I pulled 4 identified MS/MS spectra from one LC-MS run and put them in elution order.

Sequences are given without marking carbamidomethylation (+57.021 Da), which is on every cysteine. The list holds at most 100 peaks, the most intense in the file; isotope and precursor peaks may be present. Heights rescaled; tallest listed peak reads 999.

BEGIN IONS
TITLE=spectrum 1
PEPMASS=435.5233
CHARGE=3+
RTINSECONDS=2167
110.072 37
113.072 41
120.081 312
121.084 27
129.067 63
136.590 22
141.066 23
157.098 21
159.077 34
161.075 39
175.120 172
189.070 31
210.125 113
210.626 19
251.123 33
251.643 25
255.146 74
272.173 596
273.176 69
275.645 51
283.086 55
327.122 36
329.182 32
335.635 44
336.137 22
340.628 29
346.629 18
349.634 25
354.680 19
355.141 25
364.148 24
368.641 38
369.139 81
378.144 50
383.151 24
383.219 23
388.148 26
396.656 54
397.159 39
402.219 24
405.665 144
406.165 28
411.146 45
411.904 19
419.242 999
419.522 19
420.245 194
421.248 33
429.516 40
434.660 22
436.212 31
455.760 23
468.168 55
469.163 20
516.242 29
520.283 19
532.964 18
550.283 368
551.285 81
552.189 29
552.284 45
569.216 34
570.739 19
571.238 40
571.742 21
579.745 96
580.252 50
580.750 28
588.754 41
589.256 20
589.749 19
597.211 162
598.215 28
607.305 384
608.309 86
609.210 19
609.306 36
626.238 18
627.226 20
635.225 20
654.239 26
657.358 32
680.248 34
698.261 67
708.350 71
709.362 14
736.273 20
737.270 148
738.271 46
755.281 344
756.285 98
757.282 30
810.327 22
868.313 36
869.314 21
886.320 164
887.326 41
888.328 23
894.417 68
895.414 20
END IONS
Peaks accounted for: y(1) at 175.120; y(2) at 272.173; y(2)++ at 136.590; y(3) at 419.242; y(3)++ at 210.125; y(4) at 550.283; y(4)++ at 275.645; y(5) at 607.305; y(6) at 708.350; y(6)++ at 354.680; b(4) at 469.163; y(2)-NH3 at 255.146; y(3)-NH3 at 402.219; internal TG-H2O at 141.066; internal TG at 159.077; internal GM-CO at 161.075; internal GM at 189.070; internal GMF at 336.137; Imm-H at 110.072; Imm-F at 120.081; Imm-F 13C at 121.084; y(3)++ 13C at 210.626; y(2) 13C at 273.176; y(3) 13C at 420.245; y(3) 13C2 at 421.248; y(4) 13C at 551.285; y(4) 13C2 at 552.284; y(5) 13C at 608.309
Ranked matches:
#1 [+43.0058]-ACHGQTGMFPR, probability 0.90
Backbone bonds with an ion: 7 of 10 | Taxon: Homo sapiens

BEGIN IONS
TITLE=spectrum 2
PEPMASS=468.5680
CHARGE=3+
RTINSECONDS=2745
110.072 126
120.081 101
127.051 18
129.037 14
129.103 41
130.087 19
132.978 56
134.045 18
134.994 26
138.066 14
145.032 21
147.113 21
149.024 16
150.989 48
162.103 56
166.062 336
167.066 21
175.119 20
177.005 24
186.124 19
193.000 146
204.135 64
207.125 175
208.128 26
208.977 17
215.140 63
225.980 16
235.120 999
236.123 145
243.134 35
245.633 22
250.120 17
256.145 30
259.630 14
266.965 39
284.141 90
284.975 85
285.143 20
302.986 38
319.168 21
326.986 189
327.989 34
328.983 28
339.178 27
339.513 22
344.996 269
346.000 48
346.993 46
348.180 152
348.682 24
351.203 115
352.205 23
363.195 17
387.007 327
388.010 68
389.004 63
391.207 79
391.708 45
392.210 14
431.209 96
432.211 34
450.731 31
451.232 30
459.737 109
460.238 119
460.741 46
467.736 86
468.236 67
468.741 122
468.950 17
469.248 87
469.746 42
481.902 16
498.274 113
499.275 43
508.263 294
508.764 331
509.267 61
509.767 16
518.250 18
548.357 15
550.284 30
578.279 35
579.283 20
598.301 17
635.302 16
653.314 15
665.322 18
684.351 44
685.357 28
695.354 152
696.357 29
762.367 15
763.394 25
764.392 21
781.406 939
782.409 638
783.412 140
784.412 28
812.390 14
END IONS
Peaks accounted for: y(1) at 147.113; y(2) at 204.135; y(3) at 351.203; y(4) at 498.274; y(5) at 684.351; y(6) at 781.406; y(6)++ at 391.207; y(7)++ at 459.737; y(8)++ at 508.263; y(8)+++ at 339.178; y(1)-H2O at 129.103; y(1)-NH3 at 130.087; y(2)-H2O at 186.124; b(8)-H2O++ at 518.250; internal PWF at 431.209; internal PWFF at 578.279; internal PWFFG at 635.302; internal PHPWF at 665.322; internal PHPWFF at 812.390; Imm-H at 110.072; Imm-F at 120.081; y(8)+++ 13C at 339.513; y(3) 13C at 352.205; y(6)++ 13C at 391.708; y(6)++ 13C2 at 392.210; internal PWF 13C at 432.211; y(7)++ 13C at 460.238; y(7)++ 13C2 at 460.741; y(4) 13C at 499.275; y(8)++ 13C at 508.764; y(8)++ 13C2 at 509.267; y(8)++ 13C3 at 509.767; internal PWFF 13C at 579.283; y(5) 13C at 685.357; y(6) 13C at 782.409; y(6) 13C2 at 783.412; y(6) 13C3 at 784.412
Ranked matches:
#1 EMKPHPWFFGK, probability 0.90
Backbone bonds with an ion: 8 of 10 | Taxon: Homo sapiens

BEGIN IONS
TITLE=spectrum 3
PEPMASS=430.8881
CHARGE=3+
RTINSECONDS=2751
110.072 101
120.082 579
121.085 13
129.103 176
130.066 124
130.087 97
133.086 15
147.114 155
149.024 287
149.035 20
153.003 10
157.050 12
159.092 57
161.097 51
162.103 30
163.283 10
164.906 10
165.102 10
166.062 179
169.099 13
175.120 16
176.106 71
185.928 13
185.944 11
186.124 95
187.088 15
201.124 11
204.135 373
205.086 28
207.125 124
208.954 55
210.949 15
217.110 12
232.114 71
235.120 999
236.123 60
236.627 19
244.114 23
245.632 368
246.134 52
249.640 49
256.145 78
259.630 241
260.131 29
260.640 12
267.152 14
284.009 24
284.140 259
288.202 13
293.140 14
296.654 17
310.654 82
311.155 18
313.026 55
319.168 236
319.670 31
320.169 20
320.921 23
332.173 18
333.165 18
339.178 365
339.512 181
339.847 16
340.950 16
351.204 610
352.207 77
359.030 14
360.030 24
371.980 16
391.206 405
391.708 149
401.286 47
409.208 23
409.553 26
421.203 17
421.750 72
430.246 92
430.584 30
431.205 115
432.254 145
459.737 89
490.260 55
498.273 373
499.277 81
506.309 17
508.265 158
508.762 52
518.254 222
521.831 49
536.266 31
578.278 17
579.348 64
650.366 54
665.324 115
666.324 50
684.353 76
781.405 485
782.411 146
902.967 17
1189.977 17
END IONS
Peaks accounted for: y(1) at 147.114; y(2) at 204.135; y(3) at 351.204; y(3)++ at 176.106; y(4) at 498.273; y(4)++ at 249.640; y(5) at 684.353; y(6) at 781.405; y(6)++ at 391.206; y(7)++ at 459.737; y(8)++ at 508.265; y(8)+++ at 339.178; y(1)-H2O at 129.103; y(1)-NH3 at 130.087; y(2)-H2O at 186.124; p-CH4SO+++ at 409.553; internal PH-CO at 207.125; internal PH at 235.120; internal PW-CO at 256.145; internal PW at 284.140; internal PHP at 332.173; internal HPW at 421.203; internal PHPW at 518.254; internal PWFF at 578.278; internal PHPWF at 665.324; Imm-H at 110.072; Imm-F at 120.082; Imm-W at 159.092; Imm-F 13C at 121.085; internal PH 13C at 236.123; y(8)+++ 13C at 339.512; y(8)+++ 13C2 at 339.847; y(3) 13C at 352.207; y(6)++ 13C at 391.708; y(4) 13C at 499.277; y(8)++ 13C at 508.762; internal PHPWF 13C at 666.324; y(6) 13C at 782.411
Ranked matches:
#1 M[+15.9949]KPHPWFFGK, probability 0.99
Backbone bonds with an ion: 8 of 9 | Taxon: Homo sapiens

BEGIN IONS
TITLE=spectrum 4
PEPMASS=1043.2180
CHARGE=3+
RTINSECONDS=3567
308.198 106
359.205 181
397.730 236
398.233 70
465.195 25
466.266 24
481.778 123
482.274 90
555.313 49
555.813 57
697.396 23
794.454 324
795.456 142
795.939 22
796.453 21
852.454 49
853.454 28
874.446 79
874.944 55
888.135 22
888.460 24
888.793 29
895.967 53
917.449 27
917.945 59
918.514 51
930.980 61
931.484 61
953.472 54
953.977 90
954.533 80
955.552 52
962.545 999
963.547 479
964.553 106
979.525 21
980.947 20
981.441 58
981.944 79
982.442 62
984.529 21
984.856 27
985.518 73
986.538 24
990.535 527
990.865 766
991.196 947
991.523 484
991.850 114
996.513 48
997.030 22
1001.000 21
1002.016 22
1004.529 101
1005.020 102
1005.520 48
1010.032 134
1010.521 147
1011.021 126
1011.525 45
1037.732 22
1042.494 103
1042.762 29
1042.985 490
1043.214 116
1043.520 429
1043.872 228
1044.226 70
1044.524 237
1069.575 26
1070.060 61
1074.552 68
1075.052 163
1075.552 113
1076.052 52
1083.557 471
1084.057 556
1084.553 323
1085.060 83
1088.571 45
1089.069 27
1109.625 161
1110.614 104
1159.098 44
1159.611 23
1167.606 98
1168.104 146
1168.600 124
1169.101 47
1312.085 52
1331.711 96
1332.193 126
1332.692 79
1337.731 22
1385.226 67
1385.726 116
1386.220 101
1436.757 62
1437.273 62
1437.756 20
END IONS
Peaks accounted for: y(3) at 359.205; y(6) at 697.396; y(7) at 794.454; y(7)++ at 397.730; y(9) at 962.545; y(9)++ at 481.778; y(10) at 1109.625; y(10)++ at 555.313; y(12) at 1337.731; y(25)++ at 1331.711; y(27)++ at 1436.757; y(28)+++ at 990.535; b(5) at 466.266; b(17)++ at 852.454; b(18)++ at 895.967; b(19)++ at 953.472; b(20)++ at 1010.032; b(21)++ at 1083.557; b(23)++ at 1167.606; b(27)++ at 1385.226; b(20)-H2O++ at 1001.000; b(21)-H2O++ at 1074.552; b(21)-NH3++ at 1075.052; b(23)-NH3++ at 1159.098; p+++ at 1043.214; internal PPI at 308.198; y(7)++ 13C at 398.233; y(10)++ 13C at 555.813; y(7) 13C at 795.456; y(7) 13C2 at 796.453; b(19)++ 13C at 953.977; y(9) 13C at 963.547; y(9) 13C2 at 964.553; y(28)+++ 13C at 990.865; y(28)+++ 13C2 at 991.196; y(28)+++ 13C3 at 991.523; b(21)-NH3++ 13C at 1075.552; b(21)-NH3++ 13C2 at 1076.052; b(21)++ 13C at 1084.057; b(21)++ 13C2 at 1084.553; b(21)++ 13C3 at 1085.060; b(23)++ 13C at 1168.104; b(23)++ 13C2 at 1168.600; b(23)++ 13C3 at 1169.101; b(27)++ 13C at 1385.726; b(27)++ 13C2 at 1386.220
Ranked matches:
#1 SAPPIPSRPGPQSVFANSDLFPAPPQIPSR, probability 0.90
Backbone bonds with an ion: 11 of 29 | Taxon: Homo sapiens

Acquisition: The sample was prepared from Homo sapiens. Method used for fragmentation: HCD.